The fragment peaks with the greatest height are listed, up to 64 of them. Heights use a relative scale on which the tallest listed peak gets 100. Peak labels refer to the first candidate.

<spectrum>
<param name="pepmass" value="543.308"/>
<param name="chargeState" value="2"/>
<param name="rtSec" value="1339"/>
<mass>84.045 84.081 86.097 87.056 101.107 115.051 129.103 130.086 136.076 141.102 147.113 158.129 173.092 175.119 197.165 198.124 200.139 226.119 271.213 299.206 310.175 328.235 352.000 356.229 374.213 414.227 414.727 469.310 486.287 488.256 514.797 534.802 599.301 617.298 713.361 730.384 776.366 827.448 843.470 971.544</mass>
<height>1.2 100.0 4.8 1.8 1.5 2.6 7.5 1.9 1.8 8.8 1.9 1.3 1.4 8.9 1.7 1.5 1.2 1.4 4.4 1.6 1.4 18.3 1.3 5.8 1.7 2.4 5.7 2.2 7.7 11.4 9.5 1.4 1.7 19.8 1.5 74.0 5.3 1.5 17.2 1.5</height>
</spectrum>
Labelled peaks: 84.045 [imm. E-H2O]; 86.097 [imm. L/I]; 87.056 [imm. N]; 175.119 [y1]; 328.235 [a2]; 356.229 [b2]; 374.213 [y3]; 469.310 [b3]; 488.256 [y4]; 617.298 [y5]; 713.361 [y6-NH3]; 730.384 [y6]; 843.470 [y7]
Rank 1: K[GG]ILENAQR
Estimated confidence: very strong, 99%
Mods: a diglycine remnant of ubiquitin on K1
Molecular formula: C45H80N16O15
Share of listed intensity explained: 48%
Backbone bonds with an ion: 6 of 7
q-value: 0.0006
Precursor neutral mass: 1084.601 Da
Residues whose order the peaks leave open: A6-Q7

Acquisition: Origin (species): Mus musculus. The study profiles protein ubiquitination in mouse macrophages polarized by different stimuli. Macrophages treated with PBS (control), LPS (pro-inflammatory) or IL-4 (alternative stimulation) were subjected to ubiquitin-remnant (K-ε-GG) peptide enrichment and label-free LC-MS/MS, one run per condition. Recorded for this sample: material: macrophages; treatment: interleukin-4; extract: K-ε-GG ubiquitin remnant peptide enrichment. The enzyme used for digestion was trypsin. Instrument: Q Exactive (fragmentation by HCD).